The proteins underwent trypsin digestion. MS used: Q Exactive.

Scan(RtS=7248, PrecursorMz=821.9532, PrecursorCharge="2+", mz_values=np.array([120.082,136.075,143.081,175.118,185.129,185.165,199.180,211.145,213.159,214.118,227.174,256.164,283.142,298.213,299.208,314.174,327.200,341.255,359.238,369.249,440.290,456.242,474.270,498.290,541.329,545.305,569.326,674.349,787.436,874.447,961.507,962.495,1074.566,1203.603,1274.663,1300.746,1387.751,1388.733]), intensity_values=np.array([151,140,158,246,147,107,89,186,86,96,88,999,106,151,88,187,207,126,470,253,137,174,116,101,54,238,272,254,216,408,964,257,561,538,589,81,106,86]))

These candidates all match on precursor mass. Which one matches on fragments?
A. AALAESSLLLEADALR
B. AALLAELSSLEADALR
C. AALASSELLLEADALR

Pick B, AALLAELSSLEADALR. Matched fragment ions of the b and y series: 11 for A, 17 for B and 10 for C.

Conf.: 0.99
Peaks accounted for: 256.16 (b3+), 961.51 (y9+), 1274.66 (y12+), 1074.57 (y10+), 1203.60 (y11+), 359.24 (y3+), 874.45 (y8+), 569.33 (b6+), 674.35 (y6+), 369.25 (b4+), 175.12 (y1+), 545.31 (y5+), 787.44 (y7+), 143.08 (b2+), 298.21 (internal-ALL), 185.13 (internal-AL), 440.29 (b5+), 341.26 (a4+), 474.27 (y4+), 1387.75 (y13+), 199.18 (internal-LL-CO), 227.17 (internal-LL)